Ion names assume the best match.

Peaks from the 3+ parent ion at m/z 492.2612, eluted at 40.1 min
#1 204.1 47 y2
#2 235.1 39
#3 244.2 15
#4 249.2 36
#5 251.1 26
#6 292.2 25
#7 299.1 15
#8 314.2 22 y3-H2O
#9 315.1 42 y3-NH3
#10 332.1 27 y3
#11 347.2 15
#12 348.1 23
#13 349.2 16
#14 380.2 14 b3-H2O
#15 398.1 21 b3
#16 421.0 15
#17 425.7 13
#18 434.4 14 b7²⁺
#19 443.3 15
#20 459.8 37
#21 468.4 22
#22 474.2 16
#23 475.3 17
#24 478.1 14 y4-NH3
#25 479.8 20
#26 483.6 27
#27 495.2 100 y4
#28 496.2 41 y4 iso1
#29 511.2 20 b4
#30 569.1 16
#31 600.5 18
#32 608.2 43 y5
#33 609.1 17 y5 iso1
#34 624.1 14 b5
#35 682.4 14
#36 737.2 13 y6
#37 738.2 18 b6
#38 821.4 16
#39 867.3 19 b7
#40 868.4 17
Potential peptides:
1. YPHLLNELYQGK [99%]
Precursor mass error: +0.1 ppm
Share of listed intensity explained: 51%
From protein: Immunity protein 70 of polymorphic toxin system (zpaN, S5DTL3)
Location: 40-51
Protein's organism: Bacillus subtilis
Observed mass: 1473.762 Da

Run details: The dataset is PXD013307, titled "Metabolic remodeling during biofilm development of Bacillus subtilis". The material is from Bacillus subtilis subsp. subtilis NCIB 3610 = ATCC 6051 = DSM 10. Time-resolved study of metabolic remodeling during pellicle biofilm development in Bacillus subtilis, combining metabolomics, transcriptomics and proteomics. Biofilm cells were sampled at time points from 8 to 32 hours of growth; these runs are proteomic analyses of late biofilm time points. The sample: strain: NCIB 3610; material: pellicle biofilm cells; time: 28 h. Protein digestion was performed with trypsin. Spectra were acquired by HCD fragmentation. Fragment m/z values are accurate only to about 0.5.